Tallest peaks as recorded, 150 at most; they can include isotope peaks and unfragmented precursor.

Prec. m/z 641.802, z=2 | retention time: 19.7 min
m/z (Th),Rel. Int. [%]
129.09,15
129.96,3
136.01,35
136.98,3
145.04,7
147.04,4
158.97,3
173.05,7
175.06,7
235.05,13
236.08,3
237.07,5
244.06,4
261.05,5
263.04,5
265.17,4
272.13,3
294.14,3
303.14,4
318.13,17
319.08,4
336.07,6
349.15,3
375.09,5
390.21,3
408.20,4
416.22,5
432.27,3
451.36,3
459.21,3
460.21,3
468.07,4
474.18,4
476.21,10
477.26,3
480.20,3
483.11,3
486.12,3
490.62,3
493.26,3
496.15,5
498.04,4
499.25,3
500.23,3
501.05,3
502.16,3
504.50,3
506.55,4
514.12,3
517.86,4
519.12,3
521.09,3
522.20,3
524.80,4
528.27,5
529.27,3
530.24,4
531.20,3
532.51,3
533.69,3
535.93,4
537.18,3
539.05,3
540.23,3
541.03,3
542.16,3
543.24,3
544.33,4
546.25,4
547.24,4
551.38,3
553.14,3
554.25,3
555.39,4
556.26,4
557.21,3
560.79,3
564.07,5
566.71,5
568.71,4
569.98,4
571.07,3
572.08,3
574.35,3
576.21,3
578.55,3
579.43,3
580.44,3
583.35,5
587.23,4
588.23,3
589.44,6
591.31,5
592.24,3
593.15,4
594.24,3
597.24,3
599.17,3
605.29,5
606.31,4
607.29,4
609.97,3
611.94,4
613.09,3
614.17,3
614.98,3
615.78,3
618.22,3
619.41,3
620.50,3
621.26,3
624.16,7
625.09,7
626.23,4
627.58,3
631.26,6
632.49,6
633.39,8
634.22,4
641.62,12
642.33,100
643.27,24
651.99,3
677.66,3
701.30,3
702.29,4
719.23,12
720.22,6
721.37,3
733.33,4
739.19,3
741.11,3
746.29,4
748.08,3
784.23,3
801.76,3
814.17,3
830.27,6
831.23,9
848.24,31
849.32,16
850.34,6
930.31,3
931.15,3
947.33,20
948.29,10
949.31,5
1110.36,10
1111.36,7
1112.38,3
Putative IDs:
- ATYVENETNNK 0.99
PTMs: none; Monoisotopic mass: 1281.5837 Da; Explained intensity: 28%; Bonds covered: 9 of 10; From protein: Dolichyl-diphosphooligosaccharide--protein glycosyltransferase subunit 1 (A0A913YBF1); Position in protein: 576-586; Protein's organism: Exaiptasia diaphana; Order not shown by the fragments: A1-T2
What each peak is: 147.04: y1; 261.05: y2; 375.09: y3; 476.21: y4; 605.29: y5; 719.23: y6; 848.24: y7; 947.33: y8; 1110.36: y9; 173.05: b2; 336.07: b3; 129.09: y1-H2O; 244.06: y2-NH3; 587.23: y5-H2O; 318.13: b3-H2O; 145.04: a2; 136.01: immonium Y; 477.26: y4 isotope; 720.22: y6 isotope; 849.32: y7 isotope; 948.29: y8 isotope; 1111.36: y9 isotope

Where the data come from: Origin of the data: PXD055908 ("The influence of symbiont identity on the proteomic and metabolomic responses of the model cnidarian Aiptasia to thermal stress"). The biological material was derived from Exaiptasia diaphana. Sample details: material: host tissue fraction (symbionts removed). Proteolysis: trypsin. Note that the data were acquired on Orbitrap Fusion Lumos with HCD fragmentation. Expect fragment mass errors of up to 0.5 m/z.